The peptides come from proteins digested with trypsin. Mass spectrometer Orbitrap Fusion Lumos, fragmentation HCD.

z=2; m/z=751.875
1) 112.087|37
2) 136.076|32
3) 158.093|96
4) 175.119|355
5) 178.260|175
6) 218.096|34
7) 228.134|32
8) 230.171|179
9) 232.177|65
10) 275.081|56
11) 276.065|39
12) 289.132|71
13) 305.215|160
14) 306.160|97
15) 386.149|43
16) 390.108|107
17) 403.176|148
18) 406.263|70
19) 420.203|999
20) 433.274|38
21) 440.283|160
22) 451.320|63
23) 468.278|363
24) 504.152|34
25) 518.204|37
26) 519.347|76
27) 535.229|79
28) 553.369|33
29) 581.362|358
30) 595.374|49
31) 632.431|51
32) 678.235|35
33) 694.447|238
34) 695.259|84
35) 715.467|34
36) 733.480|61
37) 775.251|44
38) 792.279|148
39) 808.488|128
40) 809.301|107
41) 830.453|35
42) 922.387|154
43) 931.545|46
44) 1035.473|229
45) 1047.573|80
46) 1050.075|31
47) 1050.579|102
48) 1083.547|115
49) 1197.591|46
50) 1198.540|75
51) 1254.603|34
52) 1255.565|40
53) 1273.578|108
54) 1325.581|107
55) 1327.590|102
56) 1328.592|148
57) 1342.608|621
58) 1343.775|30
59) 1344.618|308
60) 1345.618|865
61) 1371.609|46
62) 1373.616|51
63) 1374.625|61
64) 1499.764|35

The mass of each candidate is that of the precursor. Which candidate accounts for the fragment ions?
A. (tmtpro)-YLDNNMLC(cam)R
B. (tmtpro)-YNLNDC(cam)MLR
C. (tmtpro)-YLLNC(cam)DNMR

C; (tmtpro)-YLLNC(cam)DNMR. Matched ions (b and y): 5 for A, 3 for B and 14 for C.

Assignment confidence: very strong, 99%
Marked peaks:
ion	m/z
imm(R-NH3)	112.087
imm(Y)	136.076
y1-NH3	158.093
y1	175.119
internal LN	228.134
internal NC(cam)	275.081
internal C(cam)D	276.065
y2-NH3	289.132
cleaved tag	305.215
y2	306.160
internal NC(cam)D	390.108
y3-NH3	403.176
y3	420.203
a1	440.283
b1	468.278
internal NC(cam)DN	504.152
y4-NH3	518.204
y4	535.229
a2	553.369
b2	581.362
y5-NH3	678.235
b3	694.447
y5	695.259
y6-NH3	792.279
b4	808.488
y6	809.301
y7	922.387
y8	1035.473
b6	1083.547
b7	1197.591